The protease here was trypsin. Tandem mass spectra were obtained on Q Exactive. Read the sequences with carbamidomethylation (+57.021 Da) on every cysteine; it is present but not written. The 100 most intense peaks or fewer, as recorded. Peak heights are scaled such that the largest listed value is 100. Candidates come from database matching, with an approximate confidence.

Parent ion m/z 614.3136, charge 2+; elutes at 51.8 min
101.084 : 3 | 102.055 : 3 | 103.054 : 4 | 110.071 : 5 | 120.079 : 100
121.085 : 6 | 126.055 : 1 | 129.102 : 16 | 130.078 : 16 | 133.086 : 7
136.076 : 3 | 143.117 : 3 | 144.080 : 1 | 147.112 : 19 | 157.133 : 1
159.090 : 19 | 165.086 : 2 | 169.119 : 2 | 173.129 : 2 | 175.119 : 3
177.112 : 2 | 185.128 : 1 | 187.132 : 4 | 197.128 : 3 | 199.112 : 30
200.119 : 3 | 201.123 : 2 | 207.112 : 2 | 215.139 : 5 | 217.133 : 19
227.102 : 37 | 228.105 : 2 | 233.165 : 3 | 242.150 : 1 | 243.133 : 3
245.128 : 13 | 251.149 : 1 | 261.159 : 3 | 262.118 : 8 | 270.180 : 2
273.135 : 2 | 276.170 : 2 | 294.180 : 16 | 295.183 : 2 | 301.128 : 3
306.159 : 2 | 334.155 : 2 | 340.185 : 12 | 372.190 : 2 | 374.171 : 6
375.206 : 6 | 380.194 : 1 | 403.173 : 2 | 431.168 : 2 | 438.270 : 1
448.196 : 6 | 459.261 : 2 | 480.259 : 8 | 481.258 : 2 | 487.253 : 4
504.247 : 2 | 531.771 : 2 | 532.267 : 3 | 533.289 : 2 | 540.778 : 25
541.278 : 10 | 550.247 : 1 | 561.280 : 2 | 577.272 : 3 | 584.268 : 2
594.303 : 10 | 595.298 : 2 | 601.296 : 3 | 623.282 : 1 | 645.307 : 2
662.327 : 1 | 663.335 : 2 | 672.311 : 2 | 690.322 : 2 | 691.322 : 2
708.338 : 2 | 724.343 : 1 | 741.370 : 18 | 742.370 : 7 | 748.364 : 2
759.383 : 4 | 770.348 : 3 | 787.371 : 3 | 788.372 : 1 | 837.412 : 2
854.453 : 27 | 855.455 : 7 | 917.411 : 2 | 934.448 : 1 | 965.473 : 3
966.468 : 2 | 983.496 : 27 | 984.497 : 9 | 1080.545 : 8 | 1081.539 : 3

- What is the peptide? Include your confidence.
  FPELFNWFK
Confidence in the match: 0.99

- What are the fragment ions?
  * 102.055 = immonium E
* 120.079 = immonium F
* 129.102 = y_1-H2O
* 147.112 = y_1
* 159.090 = immonium W
* 215.139 = int. EL-CO
* 217.133 = a_2
* 227.102 = int. PE
* 228.105 = int. PE 13C
* 233.165 = int. LF-CO
* 243.133 = int. EL
* 245.128 = b_2
* 261.159 = int. LF
* 262.118 = int. FN
* 273.135 = int. NW-CO
* 276.170 = y_2-H2O
* 294.180 = y_2
* 295.183 = y_2 13C
* 301.128 = int. NW
* 306.159 = int. WF-CO
* 334.155 = int. WF
* 340.185 = int. PEL
* 374.171 = b_3
* 448.196 = int. FNW
* 459.261 = a_4
* 480.259 = y_3
* 487.253 = b_4
* 504.247 = int. ELFN
* 531.771 = y_8-H2O(2+)
* 532.267 = y_8-NH3(2+)
* 540.778 = y_8(2+)
* 541.278 = y_8(2+) 13C
* 561.280 = int. LFNW
* 577.272 = y_4-NH3
* 594.303 = y_4
* 601.296 = int. PELFN
* 724.343 = y_5-NH3
* 741.370 = y_5
* 742.370 = y_5 13C
* 748.364 = b_6
* 787.371 = int. PELFNW
* 788.372 = int. PELFNW 13C
* 854.453 = y_6
* 855.455 = y_6 13C
* 917.411 = b_7-NH3
* 934.448 = b_7
* 983.496 = y_7
* 984.497 = y_7 13C
* 1080.545 = y_8
* 1081.539 = y_8 13C

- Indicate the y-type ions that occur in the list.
  y1, y2, y3, y4, y5, y6, y7 and y8.

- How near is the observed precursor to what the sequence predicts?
  The error is +0.2 ppm, given a calculated m/z of 614.3135.

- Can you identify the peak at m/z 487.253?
  The ion at m/z 487.253 is b_4, corresponding to the first 4 residues (FPEL), charge 1+.